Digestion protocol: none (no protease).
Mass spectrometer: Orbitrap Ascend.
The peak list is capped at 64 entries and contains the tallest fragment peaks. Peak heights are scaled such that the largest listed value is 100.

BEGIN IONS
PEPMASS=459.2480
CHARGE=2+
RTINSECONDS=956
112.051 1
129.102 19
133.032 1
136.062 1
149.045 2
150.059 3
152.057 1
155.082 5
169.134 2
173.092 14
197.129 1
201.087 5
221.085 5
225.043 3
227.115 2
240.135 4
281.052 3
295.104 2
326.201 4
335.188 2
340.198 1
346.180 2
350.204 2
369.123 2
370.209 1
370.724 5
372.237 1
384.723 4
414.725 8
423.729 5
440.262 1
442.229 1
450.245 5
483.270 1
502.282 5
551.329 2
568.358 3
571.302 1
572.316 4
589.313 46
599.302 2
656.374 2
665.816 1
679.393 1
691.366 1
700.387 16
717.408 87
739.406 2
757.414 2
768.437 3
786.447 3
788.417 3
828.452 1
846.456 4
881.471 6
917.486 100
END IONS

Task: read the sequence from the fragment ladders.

Precursor (2+) at m/z 459.2480: neutral mass 916.481 Da.

y series | from C-terminus | start H2O + H+ (19.018):
y1 150.059: +131.041 = M
y3 346.180: +196.121 = a gap (could be P + V, in either order)
y4 502.282: +156.102 = R
y5 589.313: +87.031 = S
y6 717.408: +128.095 = K
y7 846.456: +129.048 = E
Taking the last y ion from MH+ leaves 71.03 = A

Start at 1.007 (a proton) and follow the b series from the N-terminus:
b2 201.087: +200.080 = a gap (could be A + E, or C + P, in either order)
b? 572.316: +371.229 = a gap (residues unknown)
b? 768.437: +196.121 = a gap (could be P + V, in either order)
End of the b ladder to MH+ - H2O: 131.04 = M

These singly charged ions give only part of the sequence: AEKSR[gap 196.121]M.

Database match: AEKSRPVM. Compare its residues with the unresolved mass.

The gap of 196.121 is PV, calculated 196.121.
The whole peptide comes to 916.480 Da, against 916.481 measured.

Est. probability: 99%
Marked peaks: y1 = 150.059 | y3 = 346.180 | y4 = 502.282 | y5 = 589.313 | y6 = 717.408 | y7 = 846.456 | y7++ = 423.729 | b2 = 201.087 | b5 = 572.316 | b6++ = 335.188 | b7 = 768.437 | b7++ = 384.723 | y5-H2O = 571.302 | y6-NH3 = 700.387 | y6-H2O++ = 350.204 | y7-H2O++ = 414.725 | a2 = 173.092 | prec-H2O++ = 450.245 | prec = 917.486 | internal PV-CO = 169.134 | internal PV = 197.129 | internal KSR = 372.237 | internal SRPV = 440.262